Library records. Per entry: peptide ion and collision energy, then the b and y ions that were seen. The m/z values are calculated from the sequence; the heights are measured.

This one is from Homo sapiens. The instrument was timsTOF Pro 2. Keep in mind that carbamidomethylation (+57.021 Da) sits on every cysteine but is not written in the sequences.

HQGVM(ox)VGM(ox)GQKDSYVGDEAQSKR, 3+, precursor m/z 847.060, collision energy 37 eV
```
m=569.250 i=40.3 = b5
m=589.342 i=79.2 = y5
m=668.318 i=100.0 = b6
m=718.384 i=76.6 = y6
m=825.374 i=67.5 = b15^2+
m=890.433 i=74.0 = y8
m=911.398 i=52.0 = b17^2+
m=985.965 i=16.9 = y18^2+
m=989.501 i=32.5 = y9
m=1137.528 i=75.3 = y21^2+
m=1183.031 i=80.5 = b22^2+
m=1201.557 i=80.5 = y22^2+
m=1239.596 i=49.3 = y11
m=1354.623 i=13.0 = y12
```

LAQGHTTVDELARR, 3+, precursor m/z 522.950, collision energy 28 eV
```
m=258.174 i=10.9 = y4^2+
m=313.187 i=17.0 = b3
m=322.696 i=12.8 = y5^2+
m=370.208 i=6.5 = b4
m=402.257 i=16.3 = y3
m=429.743 i=12.0 = y7^2+
m=480.267 i=16.6 = y8^2+
m=515.341 i=25.1 = y4
m=530.791 i=41.6 = y9^2+
m=599.320 i=37.5 = y10^2+
m=608.315 i=7.8 = b6
m=618.815 i=15.5 = b12^2+
m=627.831 i=66.4 = y11^2+
m=644.384 i=24.2 = y5
m=691.860 i=100.0 = y12^2+
m=696.865 i=7.2 = b13^2+
m=709.363 i=2.0 = b7
m=727.379 i=50.4 = y13^2+
m=759.411 i=9.1 = y6
m=808.431 i=13.9 = b8
m=923.458 i=9.4 = b9
m=959.527 i=12.4 = y8
m=1052.501 i=7.4 = b10
m=1060.575 i=9.1 = y9
```

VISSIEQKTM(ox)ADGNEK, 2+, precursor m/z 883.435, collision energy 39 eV
```
m=390.198 i=100.0 = y3
m=447.220 i=40.6 = y4
m=562.247 i=36.3 = y5
m=757.409 i=52.7 = b7
m=780.319 i=37.4 = y7
m=881.367 i=33.0 = y8
m=885.504 i=73.6 = b8
m=1009.462 i=24.2 = y9
m=1133.587 i=27.5 = b10
m=1137.521 i=49.4 = y10
```

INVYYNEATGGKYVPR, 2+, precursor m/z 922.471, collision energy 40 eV
```
m=228.134 i=44.7 = b2
m=272.172 i=49.3 = y2
m=327.203 i=38.0 = b3
m=371.240 i=36.0 = y3
m=490.266 i=15.3 = b4
m=534.303 i=94.0 = y4
m=653.329 i=48.0 = b5
m=719.420 i=55.3 = y6
m=767.372 i=14.0 = b6
m=776.441 i=100.0 = y7
m=877.489 i=54.0 = y8
m=896.415 i=38.7 = b7
m=948.526 i=25.3 = y9
m=967.452 i=17.3 = b8
m=1068.500 i=34.7 = b9
m=1077.569 i=16.0 = y10
m=1125.521 i=31.3 = b10
m=1191.612 i=25.3 = y11
m=1354.675 i=26.7 = y12
m=1473.701 i=28.0 = b13
m=1572.769 i=33.3 = b14
```

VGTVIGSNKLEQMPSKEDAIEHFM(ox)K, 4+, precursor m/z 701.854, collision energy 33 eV
```
m=294.148 i=21.1 = y2
m=357.213 i=45.3 = b4
m=441.217 i=43.8 = y3
m=470.297 i=35.2 = b5
m=527.319 i=39.1 = b6
m=613.841 i=54.7 = b12^2+
m=614.351 i=57.0 = b7
m=675.822 i=39.1 = y11^2+
m=707.318 i=36.7 = y5
m=724.348 i=100.0 = y12^2+
m=727.887 i=48.4 = b14^2+
m=728.394 i=38.3 = b8
m=771.403 i=26.6 = b15^2+
m=789.868 i=52.3 = y13^2+
m=820.402 i=35.2 = y6
m=853.897 i=53.9 = y14^2+
m=856.489 i=39.8 = b9
m=891.439 i=18.0 = y7
m=918.419 i=46.1 = y15^2+
m=969.573 i=25.0 = b10
m=974.961 i=58.6 = y16^2+
m=993.004 i=32.0 = b19^2+
m=1006.466 i=37.5 = y8
m=1135.509 i=32.8 = y9
m=1168.057 i=37.5 = y20^2+
m=1324.657 i=7.8 = y23^2+
```

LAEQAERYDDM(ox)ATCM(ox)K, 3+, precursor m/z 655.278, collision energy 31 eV
```
m=314.171 i=26.7 = b3
m=399.709 i=62.3 = b7^2+
m=442.230 i=26.7 = b4
m=513.267 i=27.4 = b5
m=538.754 i=87.0 = b9^2+
m=596.267 i=57.5 = b10^2+
m=642.309 i=16.4 = b6
m=661.762 i=98.6 = y10^2+
m=726.284 i=27.4 = y11^2+
m=761.802 i=30.8 = y12^2+
m=773.299 i=16.4 = y6
m=798.410 i=43.8 = b7
m=825.831 i=63.7 = y13^2+
m=888.326 i=21.9 = y7
m=890.353 i=100.0 = y14^2+
m=925.871 i=69.2 = y15^2+
m=1003.353 i=41.8 = y8
m=1166.416 i=15.1 = y9
m=1191.528 i=43.8 = b10
m=1522.597 i=18.5 = y12
```

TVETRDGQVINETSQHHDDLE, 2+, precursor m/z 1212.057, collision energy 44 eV
```
m=587.315 i=71.0 = b5
m=628.257 i=100.0 = y5
m=702.342 i=56.6 = b6
m=1081.454 i=57.9 = y9
m=1213.617 i=35.5 = b11
m=1342.660 i=27.6 = b12
```

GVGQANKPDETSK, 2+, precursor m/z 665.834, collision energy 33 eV
```
m=234.145 i=100.0 = y2
m=413.214 i=90.4 = b5
m=464.235 i=84.3 = y4
m=655.352 i=13.3 = b7
m=676.315 i=91.6 = y6
m=804.410 i=59.0 = y7
m=867.432 i=24.1 = b9
m=918.453 i=45.8 = y8
m=989.490 i=57.8 = y9
m=996.474 i=48.2 = b10
m=1097.522 i=66.3 = b11
m=1117.548 i=72.3 = y10
m=1174.570 i=28.9 = y11
m=1184.554 i=43.4 = b12
```

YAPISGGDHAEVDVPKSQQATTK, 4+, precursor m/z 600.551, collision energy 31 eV
```
m=248.160 i=35.0 = y2
m=349.208 i=34.5 = y3
m=420.245 i=12.4 = y4
m=445.245 i=26.0 = b4
m=494.775 i=100.0 = y9^2+
m=544.309 i=41.8 = y10^2+
m=548.304 i=13.6 = y5
m=599.280 i=6.2 = b12^2+
m=601.822 i=39.6 = y11^2+
m=651.357 i=48.6 = y12^2+
m=676.362 i=13.6 = y6
m=706.328 i=37.8 = b14^2+
m=715.878 i=48.0 = y13^2+
m=751.396 i=29.4 = y14^2+
m=763.394 i=59.3 = y7
m=819.926 i=53.1 = y15^2+
m=891.489 i=44.1 = y8
m=905.950 i=32.8 = y17^2+
m=969.442 i=13.6 = b10
m=977.977 i=72.3 = y19^2+
m=988.542 i=39.6 = y9
m=1034.519 i=24.9 = y20^2+
m=1087.611 i=6.2 = y10
m=1202.638 i=6.2 = y11
m=1301.706 i=6.2 = y12
```

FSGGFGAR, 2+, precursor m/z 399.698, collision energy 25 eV
```
m=235.108 i=6.0 = b2
m=246.156 i=6.0 = y2
m=303.178 i=6.8 = y3
m=349.151 i=2.5 = b4
m=450.246 i=8.6 = y4
m=496.219 i=4.6 = b5
m=507.267 i=15.1 = y5
m=553.241 i=4.4 = b6
m=564.289 i=67.3 = y6
m=651.321 i=100.0 = y7
```

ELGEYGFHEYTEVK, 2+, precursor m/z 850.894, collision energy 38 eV
```
m=243.134 i=87.9 = b2
m=246.181 i=58.3 = y2
m=375.224 i=25.9 = y3
m=429.198 i=39.8 = b4
m=476.271 i=100.0 = y4
m=592.261 i=46.3 = b5
m=639.335 i=55.6 = y5
m=768.377 i=37.0 = y6
m=796.351 i=58.3 = b7
m=905.436 i=46.3 = y7
m=933.410 i=31.5 = b8
m=1052.505 i=55.6 = y8
m=1062.453 i=35.2 = b9
m=1109.526 i=35.2 = y9
m=1225.516 i=44.4 = b10
m=1455.606 i=36.1 = b12
m=1458.654 i=46.3 = y12
m=1554.675 i=25.9 = b13
```